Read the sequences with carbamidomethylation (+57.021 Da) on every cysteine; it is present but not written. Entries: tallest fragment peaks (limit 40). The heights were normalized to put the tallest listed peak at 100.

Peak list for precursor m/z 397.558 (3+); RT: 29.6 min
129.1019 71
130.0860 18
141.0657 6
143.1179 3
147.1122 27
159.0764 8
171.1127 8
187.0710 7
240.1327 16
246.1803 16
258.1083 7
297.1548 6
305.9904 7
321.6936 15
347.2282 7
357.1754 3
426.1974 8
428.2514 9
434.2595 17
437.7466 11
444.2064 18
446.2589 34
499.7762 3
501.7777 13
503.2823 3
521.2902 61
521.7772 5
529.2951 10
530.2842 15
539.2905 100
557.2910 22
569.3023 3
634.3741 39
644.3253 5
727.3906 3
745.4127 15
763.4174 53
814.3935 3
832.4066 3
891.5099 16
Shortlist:
#1 LGEKELSSTVK, 99%
Theoretical neutral mass: 1189.6554 Da
Explained intensity: 87%
Backbone bonds with an ion: 10 of 10
From protein: Intron Large complex component GCFC2 (GCFC2, P16383)
Stretches of unproven order: none
Matched peaks:
mz,ion
539.2905,y(10)++
129.1019,y(1)-H2O
521.2902,y(5)
763.4174,y(7)
634.3741,y(6)
446.2589,y(8)++
147.1122,y(1)
557.2910,b(5)
444.2064,int GEKE
130.0860,y(1)-NH3
434.2595,y(4)
246.1803,y(2)
891.5099,y(8)
745.4127,y(7)-H2O
530.2842,y(10)-H2O++
501.7777,y(9)-H2O++
437.7466,y(8)-NH3++
529.2951,a(5)
428.2514,b(4)
159.0764,int GE-CO
171.1127,b(2)
347.2282,y(3)
187.0710,int GE
143.1179,a(2)
503.2823,y(5)-H2O

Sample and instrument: The specimen is from Homo sapiens. Fragmentation method: HCD.